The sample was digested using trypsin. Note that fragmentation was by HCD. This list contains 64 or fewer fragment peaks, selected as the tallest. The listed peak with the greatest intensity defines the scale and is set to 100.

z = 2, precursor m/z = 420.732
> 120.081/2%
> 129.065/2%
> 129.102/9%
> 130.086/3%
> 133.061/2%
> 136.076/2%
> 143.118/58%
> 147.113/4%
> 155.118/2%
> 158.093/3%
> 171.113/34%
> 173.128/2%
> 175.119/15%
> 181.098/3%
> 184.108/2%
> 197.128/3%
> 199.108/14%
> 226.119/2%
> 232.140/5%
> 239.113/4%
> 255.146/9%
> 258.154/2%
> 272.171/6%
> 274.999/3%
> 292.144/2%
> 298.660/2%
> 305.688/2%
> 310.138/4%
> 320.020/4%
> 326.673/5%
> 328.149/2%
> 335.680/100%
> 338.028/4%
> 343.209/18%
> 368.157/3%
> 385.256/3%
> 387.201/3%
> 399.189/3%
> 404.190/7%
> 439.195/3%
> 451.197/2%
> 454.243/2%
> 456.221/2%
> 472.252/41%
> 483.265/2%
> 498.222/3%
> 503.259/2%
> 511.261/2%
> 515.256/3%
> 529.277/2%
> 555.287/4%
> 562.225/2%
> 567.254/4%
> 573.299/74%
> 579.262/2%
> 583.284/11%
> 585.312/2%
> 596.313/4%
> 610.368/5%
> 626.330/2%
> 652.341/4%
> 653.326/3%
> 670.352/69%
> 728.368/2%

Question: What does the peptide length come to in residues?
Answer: 8 residues.

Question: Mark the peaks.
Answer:
y1 175.119
y2 272.171
y3 343.209
y4 472.252
y5 573.299
y6 670.352
y6 2+ 335.680
b2 171.113
y1-NH3 158.093
y2-NH3 255.146
y4-H2O 454.243
y5-H2O 555.287
y6-H2O 652.341
y6-NH3 653.326
y6-H2O 2+ 326.673
a2 143.118
internal PT-H2O 181.098
internal VP 197.128
internal PT 199.108
internal PTE-H2O 310.138
internal PTE 328.149
internal PTEA 399.189

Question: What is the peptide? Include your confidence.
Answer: AVPTEAPR
Conf.: 0.99
Could also be: none

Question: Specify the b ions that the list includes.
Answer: b2.

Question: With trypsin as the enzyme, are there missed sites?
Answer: Count: 0.

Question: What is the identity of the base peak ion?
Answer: m/z 335.680 corresponds to y6 2+, i.e. the last 6 residues (PTEAPR), charge 2+.

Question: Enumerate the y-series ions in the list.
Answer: y1, y2, y3, y4, y5 and y6.